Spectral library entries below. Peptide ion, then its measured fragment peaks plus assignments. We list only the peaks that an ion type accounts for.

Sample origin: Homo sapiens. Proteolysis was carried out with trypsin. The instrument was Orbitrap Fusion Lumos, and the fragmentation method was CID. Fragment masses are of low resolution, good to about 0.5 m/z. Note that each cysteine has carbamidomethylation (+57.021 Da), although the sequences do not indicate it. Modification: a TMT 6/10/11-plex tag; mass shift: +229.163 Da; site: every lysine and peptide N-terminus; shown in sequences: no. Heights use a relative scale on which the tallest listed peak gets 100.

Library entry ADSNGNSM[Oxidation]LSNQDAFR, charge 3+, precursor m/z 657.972
1. Mz 322.21 | height 10.3 | id y2
2. Mz 393.26 | height 8.1 | id y3
3. Mz 475.86 | height 7.8 | id y8^2
4. Mz 502.91 | height 41.2 | id b8-H2O^2
5. Mz 508.31 | height 13.9 | id y4
6. Mz 511.76 | height 9.9 | id b8^2
7. Mz 549.41 | height 9.6 | id y9^2
8. Mz 559.32 | height 6.1 | id b9-H2O^2
9. Mz 568.30 | height 20.0 | id b9^2
10. Mz 592.87 | height 15.6 | id y10^2
11. Mz 603.08 | height 11.1 | id b10-H2O^2
12. Mz 611.91 | height 14.9 | id b10^2
13. Mz 617.41 | height 7.5 | id b4
14. Mz 646.37 | height 100.0 | id a5
15. Mz 732.86 | height 14.4 | id b12^2
16. Mz 750.43 | height 19.0 | id y6
17. Mz 788.43 | height 14.5 | id b6
18. Mz 790.43 | height 5.6 | id b13^2
19. Mz 820.44 | height 4.5 | id y7-NH3
20. Mz 825.96 | height 17.0 | id b14^2
21. Mz 836.42 | height 11.0 | id y15^2
22. Mz 837.47 | height 44.8 | id y7
23. Mz 838.37 | height 4.2 | id y7 isotope
24. Mz 875.46 | height 5.8 | id b7
25. Mz 899.36 | height 8.9 | id b15^2
26. Mz 950.57 | height 13.8 | id y8
27. Mz 1022.50 | height 10.2 | id b8
28. Mz 1097.51 | height 3.6 | id y9
29. Mz 1135.58 | height 5.1 | id b9
How sure: very strong, 99%

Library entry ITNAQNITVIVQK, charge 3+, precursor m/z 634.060
1. Mz 343.20 | height 2.1 | id b1
2. Mz 376.28 | height 24.8 | id y1
3. Mz 377.28 | height 7.3 | id y1 isotope
4. Mz 408.56 | height 2.6 | id y5^2
5. Mz 436.37 | height 3.3 | id b6^2
6. Mz 459.14 | height 3.2 | id y6^2
7. Mz 486.42 | height 2.2 | id y2-H2O
8. Mz 487.37 | height 4.2 | id y2-NH3
9. Mz 493.07 | height 13.1 | id b7^2
10. Mz 504.37 | height 32.7 | id y2
11. Mz 505.38 | height 13.7 | id y2 isotope
12. Mz 534.58 | height 20.8 | id b8-H2O^2
13. Mz 584.22 | height 100.0 | id b9-H2O^2
14. Mz 593.23 | height 13.0 | id b9^2
15. Mz 603.49 | height 21.9 | id y3
16. Mz 604.49 | height 10.4 | id y3 isotope
17. Mz 649.80 | height 56.5 | id b10^2
18. Mz 699.32 | height 72.5 | id b11^2
19. Mz 716.53 | height 16.5 | id y4
20. Mz 815.62 | height 2.3 | id y5
21. Mz 871.53 | height 2.0 | id b6
22. Mz 916.69 | height 2.6 | id y6
23. Mz 984.65 | height 3.3 | id b7
24. Mz 1184.77 | height 2.5 | id b9
How sure: very strong, 99%

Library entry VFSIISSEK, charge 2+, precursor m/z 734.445
1. Mz 301.30 | height 17.1 | id a1
2. Mz 329.23 | height 37.2 | id b1
3. Mz 376.29 | height 30.7 | id y1
4. Mz 448.35 | height 6.3 | id a2
5. Mz 476.41 | height 28.4 | id b2
6. Mz 505.37 | height 12.5 | id y2
7. Mz 535.35 | height 5.1 | id a3
8. Mz 545.40 | height 6.7 | id b3-H2O
9. Mz 563.36 | height 44.8 | id b3
10. Mz 592.42 | height 31.1 | id y3
11. Mz 648.50 | height 11.7 | id a4
12. Mz 658.49 | height 22.9 | id b4-H2O
13. Mz 662.45 | height 8.1 | id y4-NH3
14. Mz 676.50 | height 61.7 | id b4
15. Mz 677.55 | height 5.5 | id b4 isotope
16. Mz 679.43 | height 86.4 | id y4
17. Mz 680.46 | height 3.9 | id y4 isotope
18. Mz 725.49 | height 33.1 | id precursor-H2O^2
19. Mz 761.60 | height 3.5 | id a5
20. Mz 789.60 | height 58.6 | id b5
21. Mz 792.56 | height 85.0 | id y5
22. Mz 858.55 | height 4.0 | id b6-H2O
23. Mz 876.62 | height 22.7 | id b6
24. Mz 905.62 | height 26.7 | id y6
25. Mz 906.49 | height 5.5 | id y6 isotope
26. Mz 945.64 | height 9.8 | id b7-H2O
27. Mz 963.65 | height 6.0 | id b7
28. Mz 992.64 | height 51.8 | id y7
29. Mz 1074.69 | height 11.1 | id b8-H2O
30. Mz 1092.75 | height 19.2 | id b8
31. Mz 1139.70 | height 100.0 | id y8
32. Mz 1140.72 | height 6.3 | id y8 isotope
How sure: very strong, 99%

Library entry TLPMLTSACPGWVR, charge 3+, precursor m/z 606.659
1. Mz 274.25 | height 8.7 | id y2
2. Mz 307.75 | height 6.1 | id y5^2
3. Mz 387.79 | height 13.0 | id y6^2
4. Mz 393.33 | height 9.1 | id b5^2
5. Mz 443.97 | height 24.5 | id b6^2
6. Mz 460.32 | height 3.7 | id y3
7. Mz 466.76 | height 6.6 | id y8^2
8. Mz 478.39 | height 40.3 | id b7-H2O^2
9. Mz 487.35 | height 5.9 | id b7^2
10. Mz 513.91 | height 100.0 | id b8-H2O^2
11. Mz 517.33 | height 15.9 | id y4
12. Mz 522.93 | height 25.7 | id b8^2
13. Mz 564.83 | height 3.6 | id y10-H2O^2
14. Mz 573.85 | height 4.0 | id y10^2
15. Mz 593.79 | height 8.3 | id b9-H2O^2
16. Mz 614.45 | height 59.1 | id y5
17. Mz 615.38 | height 6.7 | id y5 isotope
18. Mz 672.52 | height 14.2 | id b4
19. Mz 773.09 | height 26.2 | id b12^2
20. Mz 774.45 | height 59.0 | id y6
21. Mz 775.43 | height 7.7 | id y6 isotope
22. Mz 785.57 | height 16.3 | id b5
23. Mz 822.48 | height 10.4 | id b13^2
24. Mz 845.47 | height 18.1 | id y7
25. Mz 886.57 | height 9.4 | id b6
26. Mz 932.47 | height 9.1 | id y8
27. Mz 1033.57 | height 4.2 | id y9
28. Mz 1044.69 | height 7.4 | id b8
29. Mz 1204.67 | height 5.7 | id b9
How sure: very strong, 99%

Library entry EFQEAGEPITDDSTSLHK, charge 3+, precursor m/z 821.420
1. Mz 257.17 | height 3.2 | id y2^2
2. Mz 313.73 | height 3.3 | id y3^2
3. Mz 357.31 | height 4.4 | id y4^2
4. Mz 376.32 | height 19.1 | id y1
5. Mz 451.39 | height 9.2 | id y6^2
6. Mz 506.32 | height 4.0 | id b2
7. Mz 508.86 | height 8.0 | id y7^2
8. Mz 513.36 | height 44.7 | id y2
9. Mz 514.51 | height 2.4 | id y2 isotope
10. Mz 566.35 | height 2.8 | id y8^2
11. Mz 616.92 | height 12.3 | id y9^2
12. Mz 626.48 | height 15.3 | id y3
13. Mz 634.40 | height 5.1 | id b3
14. Mz 695.58 | height 2.5 | id y4-H2O
15. Mz 712.82 | height 9.9 | id y11-H2O^2
16. Mz 713.55 | height 18.7 | id y4
17. Mz 721.96 | height 48.9 | id y11^2
18. Mz 763.47 | height 16.2 | id b4
19. Mz 781.39 | height 3.7 | id b12^2
20. Mz 814.52 | height 4.1 | id y5
21. Mz 834.52 | height 14.3 | id b5
22. Mz 850.58 | height 6.7 | id y14^2
23. Mz 891.49 | height 9.8 | id b6
24. Mz 901.66 | height 7.6 | id y6
25. Mz 992.61 | height 5.5 | id a7
26. Mz 1016.64 | height 7.1 | id y7
27. Mz 1020.61 | height 100.0 | id b7
28. Mz 1021.63 | height 8.6 | id b7 isotope
29. Mz 1052.73 | height 9.8 | id y17^2
30. Mz 1131.69 | height 10.6 | id y8
31. Mz 1230.70 | height 28.8 | id b9
32. Mz 1232.71 | height 15.1 | id y9
33. Mz 1313.68 | height 2.5 | id b10-H2O
34. Mz 1331.80 | height 2.5 | id b10
35. Mz 1442.85 | height 5.3 | id y11
36. Mz 1446.83 | height 6.1 | id b11
37. Mz 1561.83 | height 12.8 | id b12
38. Mz 1950.02 | height 2.6 | id b16
How sure: very strong, 99%

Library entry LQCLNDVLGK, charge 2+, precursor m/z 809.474
1. Mz 315.30 | height 5.9 | id a1
2. Mz 343.32 | height 13.9 | id b1
3. Mz 376.33 | height 12.3 | id y1
4. Mz 433.32 | height 31.7 | id y2
5. Mz 443.33 | height 3.1 | id a2
6. Mz 471.34 | height 16.3 | id b2
7. Mz 546.46 | height 28.1 | id y3
8. Mz 603.36 | height 6.7 | id a3
9. Mz 629.39 | height 3.2 | id y9-H2O^2
10. Mz 631.43 | height 13.6 | id b3
11. Mz 645.51 | height 83.3 | id y4
12. Mz 646.40 | height 3.1 | id y4 isotope
13. Mz 716.45 | height 5.9 | id a4
14. Mz 742.49 | height 3.4 | id y5-H2O
15. Mz 744.47 | height 14.4 | id b4
16. Mz 760.56 | height 15.7 | id y5
17. Mz 800.87 | height 49.9 | id precursor-H2O^2
18. Mz 857.50 | height 3.4 | id y6-NH3
19. Mz 858.51 | height 13.4 | id b5
20. Mz 859.49 | height 3.0 | id b5 isotope
21. Mz 874.57 | height 21.5 | id y6
22. Mz 875.55 | height 3.0 | id y6 isotope
23. Mz 956.47 | height 3.1 | id b6-NH3
24. Mz 973.61 | height 100.0 | id b6
25. Mz 987.60 | height 13.1 | id y7
26. Mz 988.56 | height 3.1 | id y7 isotope
27. Mz 1072.63 | height 32.4 | id b7
28. Mz 1130.60 | height 3.9 | id y8-NH3
29. Mz 1147.71 | height 26.0 | id y8
30. Mz 1185.73 | height 29.6 | id b8
31. Mz 1242.71 | height 12.8 | id b9
32. Mz 1257.74 | height 5.7 | id y9-H2O
33. Mz 1258.72 | height 16.3 | id y9-NH3
34. Mz 1259.74 | height 3.0 | id y9-NH3 isotope
35. Mz 1275.74 | height 26.3 | id y9
How sure: very strong, 99%